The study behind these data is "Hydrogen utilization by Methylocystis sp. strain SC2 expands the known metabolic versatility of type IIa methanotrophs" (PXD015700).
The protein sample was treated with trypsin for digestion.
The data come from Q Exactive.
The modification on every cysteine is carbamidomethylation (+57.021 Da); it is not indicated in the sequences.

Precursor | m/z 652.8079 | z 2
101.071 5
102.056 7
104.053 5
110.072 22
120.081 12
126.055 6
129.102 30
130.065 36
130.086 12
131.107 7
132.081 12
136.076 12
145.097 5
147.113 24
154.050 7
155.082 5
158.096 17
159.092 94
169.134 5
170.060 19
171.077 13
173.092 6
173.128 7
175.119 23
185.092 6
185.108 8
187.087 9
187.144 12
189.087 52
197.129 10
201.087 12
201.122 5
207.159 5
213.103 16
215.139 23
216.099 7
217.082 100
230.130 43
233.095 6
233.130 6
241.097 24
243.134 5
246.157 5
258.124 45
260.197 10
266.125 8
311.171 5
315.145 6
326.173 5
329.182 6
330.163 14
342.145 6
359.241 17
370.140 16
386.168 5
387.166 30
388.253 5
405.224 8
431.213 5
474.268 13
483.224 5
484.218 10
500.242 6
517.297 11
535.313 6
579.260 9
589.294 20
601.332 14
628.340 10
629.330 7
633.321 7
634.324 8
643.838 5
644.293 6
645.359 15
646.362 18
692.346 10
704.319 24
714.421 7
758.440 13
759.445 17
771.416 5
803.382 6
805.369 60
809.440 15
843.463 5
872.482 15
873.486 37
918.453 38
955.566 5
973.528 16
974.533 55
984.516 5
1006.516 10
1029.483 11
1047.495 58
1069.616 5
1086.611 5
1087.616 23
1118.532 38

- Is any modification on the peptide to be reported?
  No modifications to list.

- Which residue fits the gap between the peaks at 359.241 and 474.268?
  A difference of 115.027 is observed; it matches aspartate (D), residue mass 115.027.

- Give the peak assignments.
  y1: 175.119
y2: 246.157
y3: 359.241
y4: 474.268
y5: 589.294
y6: 704.319
y7: 805.369
y8: 918.453
y9: 1047.495
y10: 1118.532
b2: 258.124
b3: 387.166
y9-H2O: 1029.483
a2: 230.130
p-NH3²⁺: 644.293
E immonium: 102.056
W immonium: 159.092

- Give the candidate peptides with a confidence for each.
  WAELTDDDLAR
Assignment confidence: secure, 99%
Competing matches: none
Probably co-isolated: SELTNLQEQLK [z=2] - y1 147.113, b2 217.082, y2 260.197, y3 388.253, b4 431.213, y4 517.297, y5 645.359, y6 758.440, y7 872.482, y8 973.528, y9 1086.611